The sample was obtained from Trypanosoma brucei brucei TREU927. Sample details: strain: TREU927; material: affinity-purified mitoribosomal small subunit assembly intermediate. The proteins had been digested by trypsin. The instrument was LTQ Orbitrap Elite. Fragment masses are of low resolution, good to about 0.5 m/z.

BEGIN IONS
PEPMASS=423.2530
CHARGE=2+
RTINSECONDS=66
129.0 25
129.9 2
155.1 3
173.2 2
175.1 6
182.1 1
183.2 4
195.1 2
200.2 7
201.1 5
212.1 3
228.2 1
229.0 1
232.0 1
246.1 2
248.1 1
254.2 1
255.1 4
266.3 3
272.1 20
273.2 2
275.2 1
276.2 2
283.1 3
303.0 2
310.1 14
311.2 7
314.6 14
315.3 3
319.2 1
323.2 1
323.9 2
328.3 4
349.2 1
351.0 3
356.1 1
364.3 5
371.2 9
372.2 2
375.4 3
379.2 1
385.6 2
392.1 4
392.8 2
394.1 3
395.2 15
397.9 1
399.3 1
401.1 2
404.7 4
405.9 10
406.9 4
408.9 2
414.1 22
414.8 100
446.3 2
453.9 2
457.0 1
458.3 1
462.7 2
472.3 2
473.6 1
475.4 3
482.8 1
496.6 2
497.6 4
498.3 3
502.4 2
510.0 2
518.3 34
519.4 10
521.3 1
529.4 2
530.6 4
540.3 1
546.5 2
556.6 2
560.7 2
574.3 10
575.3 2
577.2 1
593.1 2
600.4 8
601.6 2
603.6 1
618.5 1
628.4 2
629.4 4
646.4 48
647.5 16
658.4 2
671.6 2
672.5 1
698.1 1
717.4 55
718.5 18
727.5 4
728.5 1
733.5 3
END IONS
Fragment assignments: 175.1 [y1] | 272.1 [y2] | 371.2 [y3] | 518.3 [y4] | 646.4 [y5] | 717.4 [y6] | 200.2 [b2] | 328.3 [b3] | 475.4 [b4] | 574.3 [b5] | 255.1 [y2-NH3] | 629.4 [y5-NH3] | 183.2 [b2-NH3] | 310.1 [b3-H2O] | 414.1 [prec-H2O^2] | 372.2 [y3 isotope] | 519.4 [y4 isotope] | 575.3 [b5 isotope] | 647.5 [y5 isotope] | 718.5 [y6 isotope]
Proposed sequence: KAQFVPR 99%
Modified residues: none
Cleavages seen: 6 of 6
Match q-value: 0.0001
Source protein: Uncharacterized protein (Tb07.13M20.300, Q57YB5)
Residues: 1139-1145
Measured neutral mass: 844.491 Da